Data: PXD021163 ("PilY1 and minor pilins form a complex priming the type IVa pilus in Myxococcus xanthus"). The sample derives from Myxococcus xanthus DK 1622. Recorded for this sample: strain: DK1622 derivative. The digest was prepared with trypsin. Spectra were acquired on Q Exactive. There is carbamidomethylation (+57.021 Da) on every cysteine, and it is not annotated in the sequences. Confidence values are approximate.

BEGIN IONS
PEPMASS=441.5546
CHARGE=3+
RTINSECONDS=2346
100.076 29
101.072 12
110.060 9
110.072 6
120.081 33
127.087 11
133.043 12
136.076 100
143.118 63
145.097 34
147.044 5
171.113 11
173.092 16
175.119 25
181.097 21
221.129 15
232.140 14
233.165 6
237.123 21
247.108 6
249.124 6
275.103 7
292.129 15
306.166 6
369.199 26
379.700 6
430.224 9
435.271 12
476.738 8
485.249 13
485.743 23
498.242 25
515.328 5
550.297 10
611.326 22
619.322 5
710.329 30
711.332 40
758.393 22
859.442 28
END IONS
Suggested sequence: ATYQTFLEHGR
Reliability: almost certain
Formula: C59H87N17O18
Monoisotopic mass: 1321.6415 Da
Precursor mass error: +0.4 ppm
Cleavages seen: 8 of 10
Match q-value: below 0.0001
Organism: Myxococcus xanthus
Observed mass: 1321.642 Da
Peak labels: {"y(1)": 175.119, "y(2)": 232.140, "y(3)": 369.199, "y(4)": 498.242, "y(5)": 611.326, "y(5)++": 306.166, "y(6)": 758.393, "y(6)++": 379.700, "y(7)": 859.442, "y(7)++": 430.224, "b(2)": 173.092, "y(8)-H2O++": 485.249, "y(8)-NH3++": 485.743, "a(2)": 145.097, "TF-CO internal": 221.129, "TF internal": 249.124, "YQ internal": 292.129, "Q immonium": 101.072, "H immonium": 110.072, "F immonium": 120.081, "Y immonium": 136.076}